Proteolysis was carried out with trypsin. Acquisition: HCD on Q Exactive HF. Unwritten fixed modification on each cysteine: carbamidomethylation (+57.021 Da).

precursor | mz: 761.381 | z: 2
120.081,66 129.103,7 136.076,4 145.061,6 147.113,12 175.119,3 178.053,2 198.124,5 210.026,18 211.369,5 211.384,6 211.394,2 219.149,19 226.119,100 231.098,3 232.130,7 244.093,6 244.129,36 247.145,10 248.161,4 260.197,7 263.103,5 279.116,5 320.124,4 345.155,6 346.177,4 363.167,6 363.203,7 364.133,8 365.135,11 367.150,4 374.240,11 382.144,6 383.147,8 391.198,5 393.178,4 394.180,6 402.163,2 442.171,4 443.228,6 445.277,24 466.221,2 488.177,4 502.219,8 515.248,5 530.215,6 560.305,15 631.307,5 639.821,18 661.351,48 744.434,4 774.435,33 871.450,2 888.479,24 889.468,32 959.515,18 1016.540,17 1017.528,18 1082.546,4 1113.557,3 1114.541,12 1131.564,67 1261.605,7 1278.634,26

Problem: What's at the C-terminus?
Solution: K, that is, lysine.

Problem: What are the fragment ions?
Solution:
120.081,F immonium
129.103,y1-H2O
145.061,b2
147.113,y1
219.149,int(VF-CO)
226.119,b3-H2O
244.093,int(N[Deamidated]GA)
244.129,b3
247.145,int(VF)
260.197,y2
263.103,int(FN[Deamidated])
320.124,int(FN[Deamidated]G)
363.203,a4
374.240,y3
391.198,b4
402.163,int(TDAN)
445.277,y4
560.305,y5
631.307,y12-NH3^2
639.821,y12^2
661.351,y6
774.435,y7
871.450,y8-NH3
888.479,y8
959.515,y9
1016.540,y10
1113.557,y11-H2O
1114.541,y11-NH3
1131.564,y11
1261.605,y12-NH3
1278.634,y12

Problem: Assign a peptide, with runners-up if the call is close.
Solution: GSVFN[Deamidated]GANLTDANLK
Probability: 95%

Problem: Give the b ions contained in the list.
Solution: b2, b3 and b4.

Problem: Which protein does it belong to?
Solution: Sll0577 protein (sll0577, P74725), residues 76 to 90.

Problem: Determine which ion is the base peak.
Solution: The m/z 226.119 peak is b3-H2O, meaning the first 3 residues (GSV), charge 1+ after loss of water.

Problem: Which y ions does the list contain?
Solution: y1, y2, y3, y4, y5, y6, y7, y8, y9, y10, y11 and y12.